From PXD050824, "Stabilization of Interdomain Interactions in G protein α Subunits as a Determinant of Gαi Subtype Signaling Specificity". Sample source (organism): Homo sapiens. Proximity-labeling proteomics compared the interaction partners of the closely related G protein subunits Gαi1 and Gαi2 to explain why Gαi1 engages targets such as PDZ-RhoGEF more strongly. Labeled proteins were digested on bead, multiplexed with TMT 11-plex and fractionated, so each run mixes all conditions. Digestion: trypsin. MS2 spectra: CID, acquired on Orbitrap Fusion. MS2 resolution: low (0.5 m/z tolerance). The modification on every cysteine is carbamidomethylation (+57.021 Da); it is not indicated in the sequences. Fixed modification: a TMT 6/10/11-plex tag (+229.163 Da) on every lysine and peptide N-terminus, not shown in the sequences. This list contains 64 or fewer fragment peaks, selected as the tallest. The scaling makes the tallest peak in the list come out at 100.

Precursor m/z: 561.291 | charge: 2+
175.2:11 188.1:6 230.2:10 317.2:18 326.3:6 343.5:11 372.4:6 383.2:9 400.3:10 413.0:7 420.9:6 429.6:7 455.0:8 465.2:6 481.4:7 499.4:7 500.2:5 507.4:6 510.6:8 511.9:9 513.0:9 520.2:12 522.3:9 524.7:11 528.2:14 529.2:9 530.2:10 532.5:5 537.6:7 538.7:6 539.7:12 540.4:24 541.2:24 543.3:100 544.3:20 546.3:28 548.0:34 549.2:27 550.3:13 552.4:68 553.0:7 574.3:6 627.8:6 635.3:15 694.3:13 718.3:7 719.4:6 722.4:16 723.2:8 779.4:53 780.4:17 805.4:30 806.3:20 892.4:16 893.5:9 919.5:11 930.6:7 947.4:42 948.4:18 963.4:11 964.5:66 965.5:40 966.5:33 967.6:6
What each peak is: 175.2: y1, 400.3: y4, 574.3: y6, 718.3: y8, 805.4: y9, 317.2: b1, 635.3: b5, 722.4: b6, 779.4: b7, 947.4: b9, 530.2: b4-H2O, 520.2: a4, 694.3: a6, 919.5: a9, 552.4: p-H2O²⁺, 723.2: b6 M+1, 780.4: b7 M+1, 806.3: y9 M+1, 948.4: b9 M+1
Sequences that fit: {"SSGSSSGPAR": 0.99}
Formula: C41[13C]4H77N14[15N]O18
Bonds covered: 7 of 9
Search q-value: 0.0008
From protein: Zinc finger protein 318 (ZNF318, Q5VUA4)
Protein positions: 28-37
Protein's organism: Homo sapiens